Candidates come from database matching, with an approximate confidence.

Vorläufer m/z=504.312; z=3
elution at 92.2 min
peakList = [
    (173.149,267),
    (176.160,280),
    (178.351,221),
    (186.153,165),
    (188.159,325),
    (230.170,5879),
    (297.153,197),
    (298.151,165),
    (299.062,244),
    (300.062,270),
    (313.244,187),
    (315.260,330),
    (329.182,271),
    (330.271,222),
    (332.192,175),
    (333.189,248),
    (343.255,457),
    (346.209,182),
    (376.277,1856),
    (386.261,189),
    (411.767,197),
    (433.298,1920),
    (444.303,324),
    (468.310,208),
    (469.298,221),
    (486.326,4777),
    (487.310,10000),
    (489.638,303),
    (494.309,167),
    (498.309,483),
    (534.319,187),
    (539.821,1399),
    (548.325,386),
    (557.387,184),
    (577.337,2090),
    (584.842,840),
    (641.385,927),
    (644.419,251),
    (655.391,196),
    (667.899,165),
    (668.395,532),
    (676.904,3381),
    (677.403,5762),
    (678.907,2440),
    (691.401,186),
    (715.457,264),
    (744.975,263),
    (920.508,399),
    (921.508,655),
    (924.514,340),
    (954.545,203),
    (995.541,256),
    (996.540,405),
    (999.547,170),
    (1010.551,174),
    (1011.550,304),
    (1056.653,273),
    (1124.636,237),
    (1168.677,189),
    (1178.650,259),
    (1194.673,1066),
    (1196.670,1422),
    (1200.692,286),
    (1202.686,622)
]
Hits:
* (tmt)-LTLSALLDGK(tmt) and a sodium ion in place of a proton (+21.982 Da), position not fixed by the fragments - very low
* (tmt)-LTLSALIDGK(tmt) + a sodium ion in place of a proton (+21.982 Da) (site open) - very low
These differ only by I and L, which have the same mass.
Observed mass: 1509.914 Da
Assigned peaks for the leading candidate: whole tag (230.17), y2 (433.30), y1 (376.28), y9^2 (584.84), parent-H2O^3 (498.31), b1 (343.26), a1 (315.26), b2 (444.30), b5 (715.46), b4 (644.42), y7 (954.55), y9 (1168.68), y8^2 (534.32), b3 (557.39)

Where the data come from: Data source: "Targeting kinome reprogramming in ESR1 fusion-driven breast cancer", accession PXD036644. The study's record names Homo sapiens and Mus musculus. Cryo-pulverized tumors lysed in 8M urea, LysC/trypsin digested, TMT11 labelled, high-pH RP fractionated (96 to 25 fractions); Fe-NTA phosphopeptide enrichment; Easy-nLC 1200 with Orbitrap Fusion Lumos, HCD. Conditions of this sample: material: patient-derived xenograft tumor; clinical group: ER-positive breast cancer; fraction: 04. Digest: trypsin. Note that fragmentation was by HCD.